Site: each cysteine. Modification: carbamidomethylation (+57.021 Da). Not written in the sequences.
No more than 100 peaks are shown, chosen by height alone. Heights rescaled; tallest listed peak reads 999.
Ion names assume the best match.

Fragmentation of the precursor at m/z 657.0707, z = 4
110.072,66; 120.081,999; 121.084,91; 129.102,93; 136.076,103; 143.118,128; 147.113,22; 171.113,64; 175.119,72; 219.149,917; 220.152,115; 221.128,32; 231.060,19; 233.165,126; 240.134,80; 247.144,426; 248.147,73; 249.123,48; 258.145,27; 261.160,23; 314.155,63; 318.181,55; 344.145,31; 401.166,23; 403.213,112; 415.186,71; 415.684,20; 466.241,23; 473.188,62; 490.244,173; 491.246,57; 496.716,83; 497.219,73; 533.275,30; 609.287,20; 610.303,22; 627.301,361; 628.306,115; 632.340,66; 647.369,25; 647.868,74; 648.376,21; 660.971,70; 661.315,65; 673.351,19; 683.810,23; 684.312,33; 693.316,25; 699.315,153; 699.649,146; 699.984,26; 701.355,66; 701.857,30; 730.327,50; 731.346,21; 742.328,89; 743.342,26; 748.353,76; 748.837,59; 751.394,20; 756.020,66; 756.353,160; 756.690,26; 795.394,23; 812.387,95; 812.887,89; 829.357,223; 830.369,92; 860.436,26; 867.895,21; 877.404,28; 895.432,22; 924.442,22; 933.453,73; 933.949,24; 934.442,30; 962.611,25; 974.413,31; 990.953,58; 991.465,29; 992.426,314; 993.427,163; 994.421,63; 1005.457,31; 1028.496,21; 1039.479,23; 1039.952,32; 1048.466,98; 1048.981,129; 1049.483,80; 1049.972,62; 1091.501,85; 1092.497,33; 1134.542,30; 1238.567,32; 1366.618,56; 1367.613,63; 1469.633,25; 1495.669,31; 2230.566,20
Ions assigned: 110.072 (imm H) | 120.081 (imm F) | 121.084 (imm F isotope) | 136.076 (imm Y) | 143.118 (IG-CO internal) | 171.113 (IG internal) | 175.119 (y1) | 219.149 (a2) | 220.152 (a2 isotope) | 231.060 (N[Deamidated]D internal) | 233.165 (FI-CO internal) | 240.134 (EK-H2O internal) | 247.144 (b2) | 248.147 (b2 isotope) | 258.145 (EK internal) | 261.160 (FI internal) | 314.155 (y5(2+)) | 318.181 (FIG internal) | 344.145 (IN[Deamidated]D internal) | 401.166 (GIN[Deamidated]D internal) | 403.213 (y3) | 415.186 (y7(2+)) | 415.684 (y7(2+) isotope) | 473.188 (N[Deamidated]DLE internal) | 490.244 (y4) | 491.246 (y4 isotope) | 496.716 (y8(2+)) | 497.219 (y8(2+) isotope) | 609.287 (y5-H2O) | 627.301 (y5) | 628.306 (y5 isotope) | 660.971 (y17(3+)) | 683.810 (y12(2+)) | 684.312 (y12(2+) isotope) | 699.315 (y18(3+)) | 699.649 (y18(3+) isotope) | 699.984 (y18(3+) 2nd isotope) | 742.328 (y6) | 756.020 (y20(3+)) | 756.353 (y20(3+) isotope) | 756.690 (y20(3+) 2nd isotope) | 812.387 (y14(2+)) | 812.887 (y14(2+) isotope) | 829.357 (y7) | 867.895 (y15-H2O(2+)) | 924.442 (y16-H2O(2+)) | 933.453 (y16(2+)) | 933.949 (y16(2+) isotope) | 934.442 (y16(2+) 2nd isotope) | 974.413 (y8-H2O) | 990.953 (y17(2+)) | 992.426 (y8) | 993.427 (y8 isotope) | 1039.479 (y18-H2O(2+)) | 1039.952 (y18-NH3(2+)) | 1048.466 (y18(2+)) | 1091.501 (y9) | 1092.497 (y9 isotope) | 1238.567 (y10) | 1366.618 (y12) | 1367.613 (y12 isotope) | 1495.669 (y13)
Proposed peptide: VFIGIN[Deamidated]DLEKEGAFVYSDHSPMR
Posterior probability: 99%
Mods: deamidation on N6
Theoretical neutral mass: 2624.2581 Da
Error: -1.7 ppm
Share of listed intensity explained: 81%
Protein match: Collectin-11 (COLEC11, Q9BWP8)
Position in protein: 201-223
Protein's organism: Homo sapiens
Neutral mass: 2624.254 Da

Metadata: The sample was taken from Homo sapiens. The sample was digested using trypsin. Fragmentation was done with HCD.